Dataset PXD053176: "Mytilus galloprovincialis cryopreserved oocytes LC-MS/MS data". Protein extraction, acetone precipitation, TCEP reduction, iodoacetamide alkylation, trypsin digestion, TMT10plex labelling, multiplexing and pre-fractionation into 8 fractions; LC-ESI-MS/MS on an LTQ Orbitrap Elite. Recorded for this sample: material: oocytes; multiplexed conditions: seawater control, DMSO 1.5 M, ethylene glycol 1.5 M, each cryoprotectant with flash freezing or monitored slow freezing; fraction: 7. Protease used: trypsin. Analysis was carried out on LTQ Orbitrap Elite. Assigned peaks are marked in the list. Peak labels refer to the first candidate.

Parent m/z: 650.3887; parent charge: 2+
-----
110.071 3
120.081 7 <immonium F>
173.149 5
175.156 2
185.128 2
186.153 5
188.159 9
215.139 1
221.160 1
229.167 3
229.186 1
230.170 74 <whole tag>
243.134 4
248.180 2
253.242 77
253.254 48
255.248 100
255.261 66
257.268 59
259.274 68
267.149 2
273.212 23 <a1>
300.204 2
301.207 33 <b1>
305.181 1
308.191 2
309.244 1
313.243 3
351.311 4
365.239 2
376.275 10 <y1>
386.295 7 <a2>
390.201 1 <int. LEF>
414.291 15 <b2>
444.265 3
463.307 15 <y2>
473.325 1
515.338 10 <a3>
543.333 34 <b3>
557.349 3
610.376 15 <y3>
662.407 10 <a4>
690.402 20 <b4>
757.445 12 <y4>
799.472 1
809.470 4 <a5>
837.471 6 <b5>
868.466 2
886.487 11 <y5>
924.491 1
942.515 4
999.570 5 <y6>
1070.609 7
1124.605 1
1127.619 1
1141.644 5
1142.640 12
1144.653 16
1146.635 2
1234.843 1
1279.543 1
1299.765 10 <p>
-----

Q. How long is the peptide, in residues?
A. Number of residues: 7.

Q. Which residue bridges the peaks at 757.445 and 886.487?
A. Between the peaks lies a gap of 129.042, matching glutamate (E), for which the residue mass is 129.043.

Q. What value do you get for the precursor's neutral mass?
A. It comes to 1298.763 Da, via (m/z − 1.00728) × 2.

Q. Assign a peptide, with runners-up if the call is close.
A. (+229.16)-ALEFFSK(+229.16) [99%]

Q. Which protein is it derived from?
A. Acyclic terpene utilisation N-terminal domain-containing protein (MGAL_10B047402, A0A8B6HD83), residues 437 to 443 (not unique: other genes encoding it, 1).

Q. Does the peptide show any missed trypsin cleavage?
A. Zero.

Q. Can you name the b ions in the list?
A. b1, b2, b3, b4 and b5.

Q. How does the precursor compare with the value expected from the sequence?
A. Calc. m/z 650.3893, error -0.9 ppm.